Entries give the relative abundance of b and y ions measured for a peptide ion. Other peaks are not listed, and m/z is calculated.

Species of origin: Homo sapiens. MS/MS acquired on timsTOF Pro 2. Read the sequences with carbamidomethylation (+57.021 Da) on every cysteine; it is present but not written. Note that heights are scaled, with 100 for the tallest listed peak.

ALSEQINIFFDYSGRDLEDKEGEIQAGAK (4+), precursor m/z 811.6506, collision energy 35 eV
272.16	78	b3
275.17	18	y3
346.21	32	y4
474.27	88	y5
515.78	90	y10(2+)
529.26	49	b5
573.29	53	y11(2+)
587.35	79	y6
642.35	56	b6
694.36	62	y13(2+)
716.39	47	y7
756.39	68	b7
773.42	69	y8
858.43	44	y16(2+)
869.47	60	b8
901.95	85	y17(2+)
902.46	46	y9
983.48	65	y18(2+)
1030.55	29	y10
1040.99	31	y19(2+)
1050.01	68	b18(2+)
1107.52	40	b19(2+)
1114.53	100	y20(2+)
1145.58	68	y11
1188.06	65	y21(2+)
1236.09	34	b21(2+)
1244.60	41	y22(2+)
1301.62	16	y23(2+)
1358.17	81	y24(2+)
1441.70	16	b12

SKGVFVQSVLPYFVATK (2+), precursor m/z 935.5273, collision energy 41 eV
273.16	21	b3
319.20	61	y3
372.22	38	b4
418.27	56	y4
519.29	100	b5
565.33	38	y5
618.36	66	b6
728.40	30	y6
746.42	10	b7
825.45	54	y7
833.45	38	b8
932.52	21	b9
938.53	46	y8
1037.60	19	y9
1045.60	10	b10
1124.64	19	y10
1252.69	29	y11
1305.72	9	b12
1351.76	19	y12
1452.79	34	b13
1498.83	21	y13
1551.86	18	b14

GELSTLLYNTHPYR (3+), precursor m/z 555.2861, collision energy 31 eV
286.65	31	y4(2+)
300.16	62	b3
337.17	28	y5(2+)
338.18	10	y2
394.20	32	y6(2+)
435.24	100	y3
475.73	48	y7(2+)
488.24	20	b5
572.29	47	y4
673.34	95	y5
682.85	42	y11(2+)
787.38	35	y6
950.45	49	y7
1063.53	13	y8
1176.62	11	y9

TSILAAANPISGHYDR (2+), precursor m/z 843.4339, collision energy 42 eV
290.15	41	y2
302.17	53	b3
415.26	8	b4
486.29	61	b5
557.33	25	b6
590.27	22	y4
628.37	32	b7
647.29	17	y5
734.32	22	y6
742.41	7	b8
847.41	15	y7
944.46	31	y8
1039.58	32	b11
1058.50	100	y9
1129.54	22	y10
1200.58	41	y11
1233.66	9	b13
1271.61	13	y12
1384.70	16	y13
1497.78	8	y14
1511.75	16	b15

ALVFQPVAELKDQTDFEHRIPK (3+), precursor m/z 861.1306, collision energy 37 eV
284.20	18	b3
325.71	61	y5(2+)
357.25	15	y3
431.27	36	b4
559.32	32	b5
635.83	44	y10(2+)
650.41	25	y5
693.34	28	y11(2+)
755.45	19	b7
913.97	32	y15(2+)
926.52	7	y7
963.51	23	y16(2+)
1012.03	100	y17(2+)
1076.06	41	y18(2+)
1113.07	17	b19(2+)
1149.60	75	y19(2+)
1199.13	16	y20(2+)
1270.65	15	y10
1311.73	7	b12

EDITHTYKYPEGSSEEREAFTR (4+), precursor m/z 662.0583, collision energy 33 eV
245.08	100	b2
494.27	16	y4
562.77	97	y9(2+)
634.80	60	y11(2+)
697.32	71	b6
717.83	68	b12(2+)
747.84	18	y13(2+)
829.38	74	y14(2+)
1037.50	35	y8

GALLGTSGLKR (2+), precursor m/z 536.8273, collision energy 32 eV
416.30	16	y3
473.32	16	y4
560.35	98	y5
661.40	100	y6
718.42	18	y7
831.50	35	y8

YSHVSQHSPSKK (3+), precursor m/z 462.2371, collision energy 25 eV
275.21	23	y2
388.16	35	b3
459.29	18	y4
546.32	89	y5
567.80	51	y10(2+)
619.80	100	b11(2+)
898.47	70	y8